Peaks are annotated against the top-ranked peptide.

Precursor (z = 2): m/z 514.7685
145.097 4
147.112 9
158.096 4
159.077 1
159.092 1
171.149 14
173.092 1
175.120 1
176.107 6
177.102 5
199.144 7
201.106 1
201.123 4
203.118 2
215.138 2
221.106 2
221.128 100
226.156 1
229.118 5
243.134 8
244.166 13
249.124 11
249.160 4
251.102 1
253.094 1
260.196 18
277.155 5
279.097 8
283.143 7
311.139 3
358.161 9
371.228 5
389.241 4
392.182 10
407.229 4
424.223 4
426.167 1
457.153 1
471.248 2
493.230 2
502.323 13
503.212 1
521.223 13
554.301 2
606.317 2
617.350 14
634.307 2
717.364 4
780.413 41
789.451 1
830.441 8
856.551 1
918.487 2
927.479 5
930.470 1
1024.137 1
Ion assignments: 147.112 y1 | 201.123 internal DL-CO | 215.138 internal LE-CO | 221.128 a2 | 229.118 internal DL | 243.134 internal LE | 249.124 b2 | 251.102 internal YD-CO | 260.196 y2 | 279.097 internal YD | 283.143 internal FY-CO | 311.139 internal FY | 358.161 internal DLE | 371.228 y3-H2O | 389.241 y3 | 392.182 internal YDL | 426.167 internal FYD | 471.248 internal DLEL | 502.323 y4 | 521.223 internal YDLE | 617.350 y5 | 780.413 y6 | 927.479 y7
Peptide matches:
- TFYDLELK 99%
Mods: none
Calculated mass: 1027.5226 Da
Precursor error: -0.2 ppm
Explained intensity: 73%
Bond coverage: 7 of 7
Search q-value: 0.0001
Measured neutral mass: 1027.522 Da

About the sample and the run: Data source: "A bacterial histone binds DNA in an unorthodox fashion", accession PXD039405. Sample conditions: organism: Bdellovibrio bacteriovorus; material: cells; extract: whole cell extract; method: Q Exactive, HCD, 120 min gradient. The proteins had been digested by trypsin. How were the ions fragmented? By HCD.